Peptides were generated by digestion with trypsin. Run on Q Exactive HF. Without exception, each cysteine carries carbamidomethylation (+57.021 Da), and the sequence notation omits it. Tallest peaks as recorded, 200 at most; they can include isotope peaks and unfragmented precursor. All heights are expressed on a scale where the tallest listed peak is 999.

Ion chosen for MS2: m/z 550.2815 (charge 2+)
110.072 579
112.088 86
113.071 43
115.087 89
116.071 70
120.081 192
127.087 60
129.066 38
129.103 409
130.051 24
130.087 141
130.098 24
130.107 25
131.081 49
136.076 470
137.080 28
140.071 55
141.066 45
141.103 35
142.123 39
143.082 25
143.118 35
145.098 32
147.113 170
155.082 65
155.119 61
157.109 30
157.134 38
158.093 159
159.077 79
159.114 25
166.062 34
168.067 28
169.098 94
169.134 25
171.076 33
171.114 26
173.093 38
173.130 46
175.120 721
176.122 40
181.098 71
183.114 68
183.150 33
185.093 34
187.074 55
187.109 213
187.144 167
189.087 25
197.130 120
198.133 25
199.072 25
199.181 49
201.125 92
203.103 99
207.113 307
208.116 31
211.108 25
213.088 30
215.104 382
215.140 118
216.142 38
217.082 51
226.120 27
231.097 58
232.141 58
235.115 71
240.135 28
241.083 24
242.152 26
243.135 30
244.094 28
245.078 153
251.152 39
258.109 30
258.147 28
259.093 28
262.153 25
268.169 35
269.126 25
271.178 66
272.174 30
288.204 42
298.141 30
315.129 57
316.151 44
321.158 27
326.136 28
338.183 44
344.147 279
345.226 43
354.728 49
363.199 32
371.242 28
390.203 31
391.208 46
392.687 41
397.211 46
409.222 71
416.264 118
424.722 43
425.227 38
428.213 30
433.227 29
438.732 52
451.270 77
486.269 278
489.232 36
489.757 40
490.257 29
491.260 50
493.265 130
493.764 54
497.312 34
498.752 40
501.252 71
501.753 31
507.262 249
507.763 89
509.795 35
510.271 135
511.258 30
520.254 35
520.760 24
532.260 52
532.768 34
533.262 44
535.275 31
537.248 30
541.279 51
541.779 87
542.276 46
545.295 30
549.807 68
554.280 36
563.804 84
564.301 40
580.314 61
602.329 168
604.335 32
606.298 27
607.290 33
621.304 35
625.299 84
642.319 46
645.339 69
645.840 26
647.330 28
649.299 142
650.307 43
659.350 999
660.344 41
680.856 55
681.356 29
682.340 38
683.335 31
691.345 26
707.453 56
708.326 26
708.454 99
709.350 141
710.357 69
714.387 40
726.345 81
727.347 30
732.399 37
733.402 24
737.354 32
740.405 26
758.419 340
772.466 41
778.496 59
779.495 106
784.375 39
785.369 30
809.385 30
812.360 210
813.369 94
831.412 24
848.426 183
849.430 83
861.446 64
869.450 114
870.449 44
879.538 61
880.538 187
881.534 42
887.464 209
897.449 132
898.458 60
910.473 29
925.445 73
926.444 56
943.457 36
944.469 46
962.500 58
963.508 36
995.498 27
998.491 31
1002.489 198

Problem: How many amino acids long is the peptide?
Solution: It contains 8 residues.

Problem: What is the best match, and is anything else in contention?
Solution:
* SFREEYIR - 98%

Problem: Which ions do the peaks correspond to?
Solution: 112.088 imm(R-NH3), 120.081 imm(F), 136.076 imm(Y), 137.080 imm(Y) iso1, 157.109 y1-H2O, 158.093 y1-NH3, 175.120 y1, 176.122 y1 iso1, 207.113 a2, 208.116 a2 iso1, 271.178 y2-NH3, 288.204 y2, 316.151 b5-H2O^2, 391.208 b3, 424.722 y6-NH3^2, 425.227 y6-NH3^2 iso1, 433.227 y6^2, 451.270 y3, 520.254 b4, 541.279 parent-H2O^2, 541.779 parent-NH3^2, 542.276 parent-NH3^2 iso1, 580.314 y4, 621.304 a5, 649.299 b5, 650.307 b5 iso1, 691.345 y5-H2O, 709.350 y5, 710.357 y5 iso1, 812.360 b6, 813.369 b6 iso1, 848.426 y6-NH3, 849.430 y6-NH3 iso1, 897.449 a7, 898.458 a7 iso1, 925.445 b7, 926.444 b7 iso1, 995.498 y7-NH3

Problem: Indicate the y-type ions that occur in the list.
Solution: y1, y2, y3, y4, y5 and y6.

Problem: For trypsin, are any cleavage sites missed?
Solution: Missed cleavage count: 1; located after R3.

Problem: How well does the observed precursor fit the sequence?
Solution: Computed m/z 550.2802, giving +2.4 ppm error.

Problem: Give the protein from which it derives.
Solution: Plasminogen activator inhibitor 2 (SERPINB2, P05120), residues 136 to 143.